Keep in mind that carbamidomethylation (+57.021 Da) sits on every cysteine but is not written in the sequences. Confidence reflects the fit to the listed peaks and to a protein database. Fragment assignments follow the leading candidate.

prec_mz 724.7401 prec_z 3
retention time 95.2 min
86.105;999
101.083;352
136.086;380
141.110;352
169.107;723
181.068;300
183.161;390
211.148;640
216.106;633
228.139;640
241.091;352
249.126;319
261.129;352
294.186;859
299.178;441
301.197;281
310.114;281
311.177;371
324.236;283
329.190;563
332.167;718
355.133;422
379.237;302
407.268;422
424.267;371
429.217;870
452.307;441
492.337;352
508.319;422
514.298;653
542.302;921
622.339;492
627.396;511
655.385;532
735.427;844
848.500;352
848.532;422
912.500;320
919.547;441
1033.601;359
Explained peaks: 294.186 -> y2; 407.268 -> y3; 508.319 -> y4; 735.427 -> y6; 848.532 -> y7; 919.547 -> y8; 1033.601 -> y9; 332.167 -> b3; 429.217 -> b4; 542.302 -> b5; 655.385 -> b6; 912.500 -> b8; 627.396 -> a6
Candidate: PAYPLLQENLNALLNTLFK
Confidence: high
Calculated mass: 2171.1990 Da | Matched intensity: 39% | Bonds covered: 12 of 18 | Observed mass: 2171.198 Da | Residues whose order the peaks leave open: P1-Y3, Q7-E8, N9-L10, L14-N15, F18-K19

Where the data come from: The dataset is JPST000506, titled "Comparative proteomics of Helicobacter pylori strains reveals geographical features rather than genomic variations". Experimental condition: organism: Helicobacter pylori. Proteins were cut into peptides with trypsin.